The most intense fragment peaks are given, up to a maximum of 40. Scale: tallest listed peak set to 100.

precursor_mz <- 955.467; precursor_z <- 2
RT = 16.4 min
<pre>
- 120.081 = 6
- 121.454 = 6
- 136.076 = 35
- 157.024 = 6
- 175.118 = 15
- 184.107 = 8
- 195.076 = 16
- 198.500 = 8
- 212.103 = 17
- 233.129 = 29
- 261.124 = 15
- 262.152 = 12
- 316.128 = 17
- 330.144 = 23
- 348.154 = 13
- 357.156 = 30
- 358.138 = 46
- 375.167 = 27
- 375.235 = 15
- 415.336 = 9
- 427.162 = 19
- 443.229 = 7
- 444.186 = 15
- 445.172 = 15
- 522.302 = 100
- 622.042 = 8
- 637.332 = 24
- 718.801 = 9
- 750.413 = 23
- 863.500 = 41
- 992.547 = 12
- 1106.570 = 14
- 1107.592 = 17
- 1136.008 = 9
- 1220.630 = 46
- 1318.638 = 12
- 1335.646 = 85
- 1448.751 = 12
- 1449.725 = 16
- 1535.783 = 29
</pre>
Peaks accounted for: 175.118 (y(1) +R) | 262.152 (y(2) +S) | 375.235 (y(3) +L) | 522.302 (y(4) +F) | 637.332 (y(5) +D) | 750.413 (y(6) +L) | 863.500 (y(7) +L) | 992.547 (y(8) +E) | 1106.570 (y(9) +N) | 1220.630 (y(10) +N) | 1335.646 (y(11) +D) | 1448.751 (y(12) +I) | 1535.783 (y(13) +S) | 212.103 (b(2) +NP) | 375.167 (b(3) +Y) | 1318.638 (y(11)-NH3) | 195.076 (b(2)-NH3) | 357.156 (b(3)-H2O) | 358.138 (b(3)-NH3) | 444.186 (b(4)-H2O) | 445.172 (b(4)-NH3) | 184.107 (a(2)) | 233.129 (internal PY-CO) | 261.124 (internal PY) | 330.144 (internal PYS-H2O) | 348.154 (internal PYS) | 120.081 (imm. F) | 136.076 (imm. Y)
First choice: NPYSIDNNELLDFLSR (0.99)
PTMs: none
Measured neutral mass: 1908.919 Da
Residues the ladder does not order: N1-P2

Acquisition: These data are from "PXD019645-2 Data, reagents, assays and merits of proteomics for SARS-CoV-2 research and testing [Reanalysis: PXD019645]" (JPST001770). For digestion, trypsin was used. These spectra were measured on Orbitrap Fusion Lumos.